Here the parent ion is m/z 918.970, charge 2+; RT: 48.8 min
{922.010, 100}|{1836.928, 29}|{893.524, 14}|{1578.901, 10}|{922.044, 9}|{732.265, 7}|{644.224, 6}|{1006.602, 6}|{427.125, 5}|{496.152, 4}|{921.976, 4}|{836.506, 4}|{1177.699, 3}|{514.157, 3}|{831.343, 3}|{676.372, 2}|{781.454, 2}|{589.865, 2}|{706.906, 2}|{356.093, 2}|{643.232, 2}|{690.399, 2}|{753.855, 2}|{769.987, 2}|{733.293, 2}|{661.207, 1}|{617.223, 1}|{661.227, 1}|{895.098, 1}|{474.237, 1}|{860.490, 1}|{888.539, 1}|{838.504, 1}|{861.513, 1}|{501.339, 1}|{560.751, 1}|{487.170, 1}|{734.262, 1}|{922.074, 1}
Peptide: C(+39.99)DPASFAVLGPHTVALAK, leaning
Precursor neutral mass: 1835.925 Da
Peak assignments: 501.34 y5; 836.51 y8; 893.52 y9; 1006.60 y10; 1578.90 y16; 356.09 b3; 427.13 b4; 514.16 b5; 661.23 b6; 732.27 b7; 831.34 b8; 753.86 b15(2+); 781.45 y16-NH3(2+); 496.15 b5-H2O; 1836.93 precursor; 474.24 internal PASFA

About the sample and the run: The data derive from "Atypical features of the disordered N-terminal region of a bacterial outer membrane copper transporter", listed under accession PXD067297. Source species: Caulobacter vibrioides NA1000. Sample conditions: strain: NA1000; medium: PYE. The proteins underwent trypsin digestion. Spectra were acquired on timsTOF Pro.